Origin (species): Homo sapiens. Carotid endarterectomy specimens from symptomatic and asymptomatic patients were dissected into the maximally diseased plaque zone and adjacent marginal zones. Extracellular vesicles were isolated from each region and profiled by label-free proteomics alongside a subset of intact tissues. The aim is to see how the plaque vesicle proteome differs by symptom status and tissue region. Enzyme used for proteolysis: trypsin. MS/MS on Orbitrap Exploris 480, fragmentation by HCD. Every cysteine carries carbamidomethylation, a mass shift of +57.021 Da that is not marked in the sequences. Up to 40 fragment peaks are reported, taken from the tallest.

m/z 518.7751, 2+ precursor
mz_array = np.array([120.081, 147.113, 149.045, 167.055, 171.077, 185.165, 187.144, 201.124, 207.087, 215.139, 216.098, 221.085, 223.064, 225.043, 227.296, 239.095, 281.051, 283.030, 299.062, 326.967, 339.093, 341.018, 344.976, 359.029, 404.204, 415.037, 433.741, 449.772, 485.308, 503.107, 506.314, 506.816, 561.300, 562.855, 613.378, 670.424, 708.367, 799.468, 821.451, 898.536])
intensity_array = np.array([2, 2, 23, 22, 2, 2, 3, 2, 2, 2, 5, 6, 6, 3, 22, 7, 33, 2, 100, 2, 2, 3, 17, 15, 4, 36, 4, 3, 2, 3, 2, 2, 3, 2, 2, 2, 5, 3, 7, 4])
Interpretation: SQLFADLSR
Confidence: low, 55%
Close rivals: none of these - low, 45%
Neutral mass: 1035.536 Da
Matched peaks: 821.451 = y7 | 216.098 = b2 | 708.367 = y6 | 561.300 = y5 | 120.081 = F immonium